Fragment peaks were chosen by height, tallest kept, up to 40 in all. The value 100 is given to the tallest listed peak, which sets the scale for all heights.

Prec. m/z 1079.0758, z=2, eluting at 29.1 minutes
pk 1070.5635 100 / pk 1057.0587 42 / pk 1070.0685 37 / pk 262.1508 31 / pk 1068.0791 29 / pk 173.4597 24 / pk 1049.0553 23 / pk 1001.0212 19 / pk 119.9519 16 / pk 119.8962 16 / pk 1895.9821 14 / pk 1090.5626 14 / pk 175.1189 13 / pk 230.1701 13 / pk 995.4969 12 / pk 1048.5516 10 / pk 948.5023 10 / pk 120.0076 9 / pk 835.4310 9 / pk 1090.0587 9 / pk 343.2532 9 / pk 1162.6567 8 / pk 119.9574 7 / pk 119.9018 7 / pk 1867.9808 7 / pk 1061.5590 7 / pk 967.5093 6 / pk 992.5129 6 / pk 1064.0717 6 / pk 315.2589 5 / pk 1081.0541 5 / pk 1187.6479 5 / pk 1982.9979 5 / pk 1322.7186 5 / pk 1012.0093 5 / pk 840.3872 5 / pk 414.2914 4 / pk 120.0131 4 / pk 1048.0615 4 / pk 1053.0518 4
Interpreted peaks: 1070.56 -> prec-17^2 | 1070.07 -> prec-18^2 | 262.15 -> y2 | 1895.98 -> b15 | 1090.56 -> b8-18 | 175.12 -> y1 | 230.17 -> intact tag | 995.50 -> b7 | 948.50 -> y8 | 835.43 -> y7 | 343.25 -> b1 | 1162.66 -> y10 | 315.26 -> a1 | 1983.00 -> b16 | 1322.72 -> b10 | 414.29 -> b2
Sequences that fit: {"(+229.16)-LATQSNEITIPVTFESR and a sodium ion in place of a proton (+21.982 Da), position not fixed by the fragments": 0.40}
Neutral mass: 2156.137 Da

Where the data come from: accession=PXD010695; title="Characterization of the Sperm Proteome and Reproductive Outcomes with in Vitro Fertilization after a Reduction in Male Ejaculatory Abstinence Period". The sample material stems from Homo sapiens. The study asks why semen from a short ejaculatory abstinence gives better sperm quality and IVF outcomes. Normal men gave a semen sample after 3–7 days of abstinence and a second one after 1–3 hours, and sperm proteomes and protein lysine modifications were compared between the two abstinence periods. Sample conditions: material: sperm from semen; clinical group: normal. Protein cleavage by trypsin. The instrument was Orbitrap Fusion, and the fragmentation method was HCD.